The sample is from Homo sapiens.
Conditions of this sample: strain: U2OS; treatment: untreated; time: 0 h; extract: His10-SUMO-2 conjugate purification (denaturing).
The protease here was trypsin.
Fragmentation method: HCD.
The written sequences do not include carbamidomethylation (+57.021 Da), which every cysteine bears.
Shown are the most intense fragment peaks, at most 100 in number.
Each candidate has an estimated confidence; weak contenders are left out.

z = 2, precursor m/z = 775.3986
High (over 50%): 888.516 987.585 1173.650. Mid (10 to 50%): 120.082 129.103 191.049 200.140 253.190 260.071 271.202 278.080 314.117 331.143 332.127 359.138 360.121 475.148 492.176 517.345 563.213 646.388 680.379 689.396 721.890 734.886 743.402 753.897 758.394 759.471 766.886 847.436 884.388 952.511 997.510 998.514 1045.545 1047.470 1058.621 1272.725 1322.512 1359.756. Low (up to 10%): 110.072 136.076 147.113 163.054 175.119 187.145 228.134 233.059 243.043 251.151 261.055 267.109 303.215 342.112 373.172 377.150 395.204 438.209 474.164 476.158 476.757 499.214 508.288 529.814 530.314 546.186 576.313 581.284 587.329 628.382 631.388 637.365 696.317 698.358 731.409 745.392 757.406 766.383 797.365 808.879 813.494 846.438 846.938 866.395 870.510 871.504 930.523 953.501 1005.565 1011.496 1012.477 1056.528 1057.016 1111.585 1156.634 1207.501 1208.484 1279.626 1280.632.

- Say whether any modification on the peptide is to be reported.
  Reportable modification: yes; carbamylation on the N-terminus and oxidation on M1.

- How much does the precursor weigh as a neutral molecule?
  Neutral mass = 2 × (m/z − 1.00728) = 1548.783 Da.

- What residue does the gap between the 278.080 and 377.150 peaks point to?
  Peak-to-peak difference 99.070; matches valine (V), residue mass 99.068.

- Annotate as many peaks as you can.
  y1-H2O 129.103
y1 147.113
a1 163.054
b1 191.049
b2-H2O 260.071
b2 278.080
y2 303.215
b3-H2O 359.138
int SVDA 373.172
b3 377.150
b4-H2O 474.164
b4 492.176
b5-CH4SO 499.214
y4 517.345
y9²⁺ 529.814
y9²⁺ M+1 530.314
b5 563.213
y10²⁺ 587.329
y5-H2O 628.382
y5 646.388
y12²⁺ 680.379
prec-CH4SO²⁺ 743.402
y6 759.471
prec-NH3²⁺ 766.886
y7-H2O 870.510
y7 888.516
y8 987.585
y9 1058.621
y10-NH3 1156.634
y10 1173.650
y11 1272.725
y12 1359.756

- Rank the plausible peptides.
  (carb)-M(ox)SVDAVEIETLRK (confidence 99%)

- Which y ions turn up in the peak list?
  y1, y2, y4, y5, y6, y7, y8, y9, y10, y11 and y12.